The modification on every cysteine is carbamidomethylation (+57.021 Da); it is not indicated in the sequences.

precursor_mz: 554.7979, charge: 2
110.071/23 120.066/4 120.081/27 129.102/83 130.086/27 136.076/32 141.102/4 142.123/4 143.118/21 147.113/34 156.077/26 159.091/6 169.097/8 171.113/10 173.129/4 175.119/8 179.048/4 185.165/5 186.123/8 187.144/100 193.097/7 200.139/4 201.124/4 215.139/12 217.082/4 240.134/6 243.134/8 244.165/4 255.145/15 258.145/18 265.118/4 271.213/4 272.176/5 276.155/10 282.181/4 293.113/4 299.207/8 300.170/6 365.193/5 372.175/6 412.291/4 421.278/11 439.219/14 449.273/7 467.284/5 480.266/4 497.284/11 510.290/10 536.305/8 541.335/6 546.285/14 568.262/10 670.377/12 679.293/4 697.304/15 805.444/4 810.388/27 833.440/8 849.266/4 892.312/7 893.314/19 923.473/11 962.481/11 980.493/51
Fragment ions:
147.113 → y1 +K
276.155 → y2 +E
439.219 → y3 +Y
568.262 → y4 +E
697.304 → y5 +E
810.388 → y6 +L
923.473 → y7 +I
980.493 → y8 +G
186.123 → b2 +KG
299.207 → b3 +I
412.291 → b4 +L
541.335 → b5 +E
670.377 → b6 +E
833.440 → b7 +Y
962.481 → b8 +E
129.102 → y1-H2O
130.086 → y1-NH3
258.145 → y2-H2O
679.293 → y5-H2O
169.097 → b2-NH3
282.181 → b3-NH3
271.213 → a3
805.444 → a7
546.285 → precursor-NH3++
372.175 → internal LEE
136.076 → imm. Y
Possible sequences:
1. KGILEEYEK (prob. 0.99)
Calculated mass: 1107.5812 Da | Matched intensity: 51% | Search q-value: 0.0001 | Source protein: Regulator of G-protein signaling 9 (RGS9, O46469) | Taxon: Bos taurus | Neutral mass: 1107.581 Da

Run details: organism=Bos taurus. Sample details: material: rod outer segment membranes. The digestion used trypsin. Acquisition: HCD on Orbitrap Exploris 480.